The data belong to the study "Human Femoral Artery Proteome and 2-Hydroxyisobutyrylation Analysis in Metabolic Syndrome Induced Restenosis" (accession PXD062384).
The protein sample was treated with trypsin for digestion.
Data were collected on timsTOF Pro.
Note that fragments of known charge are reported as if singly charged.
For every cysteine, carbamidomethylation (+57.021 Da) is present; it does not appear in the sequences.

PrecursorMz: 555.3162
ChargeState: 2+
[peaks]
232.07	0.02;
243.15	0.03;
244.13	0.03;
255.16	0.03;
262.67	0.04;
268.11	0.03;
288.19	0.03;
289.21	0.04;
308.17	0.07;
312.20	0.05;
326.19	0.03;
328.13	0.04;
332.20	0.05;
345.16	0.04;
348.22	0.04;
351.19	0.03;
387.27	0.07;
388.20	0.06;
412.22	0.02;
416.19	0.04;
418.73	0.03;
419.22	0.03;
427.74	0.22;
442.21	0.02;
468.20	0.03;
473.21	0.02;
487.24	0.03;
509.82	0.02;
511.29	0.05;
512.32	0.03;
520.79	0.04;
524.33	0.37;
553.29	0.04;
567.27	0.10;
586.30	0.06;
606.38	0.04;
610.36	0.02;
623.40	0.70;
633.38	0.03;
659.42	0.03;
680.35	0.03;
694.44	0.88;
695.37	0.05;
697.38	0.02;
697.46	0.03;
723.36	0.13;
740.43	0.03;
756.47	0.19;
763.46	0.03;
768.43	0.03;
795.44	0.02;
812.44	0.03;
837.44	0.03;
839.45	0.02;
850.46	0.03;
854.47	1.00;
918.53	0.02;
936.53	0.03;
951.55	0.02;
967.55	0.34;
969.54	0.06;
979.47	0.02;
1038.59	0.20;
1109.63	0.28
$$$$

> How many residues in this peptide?
Peptide length = 10 residues.

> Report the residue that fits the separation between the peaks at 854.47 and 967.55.
The residue matching the gap of 113.08 is leucine or isoleucine (L/I), residue mass 113.08.

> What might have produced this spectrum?
AALCAVHVIR, near certain

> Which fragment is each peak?
308.17 = AVH internal | 312.20 = y5++ | 387.27 = y3 | 388.20 = a4 | 416.19 = b4 | 419.22 = y7-NH3++ | 427.74 = y7++ | 468.20 = CAVH internal | 487.24 = b5 | 511.29 = y9-NH3++ | 524.33 = y4 | 586.30 = b6 | 606.38 = y5-NH3 | 623.40 = y5 | 694.44 = y6 | 723.36 = b7 | 837.44 = y7-NH3 | 854.47 = y7 | 967.55 = y8 | 1038.59 = y9 | 1109.63 = parent

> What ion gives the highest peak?
For m/z 854.47, the assignment is y7: the last 7 residues (CAVHVIR), charge 1+.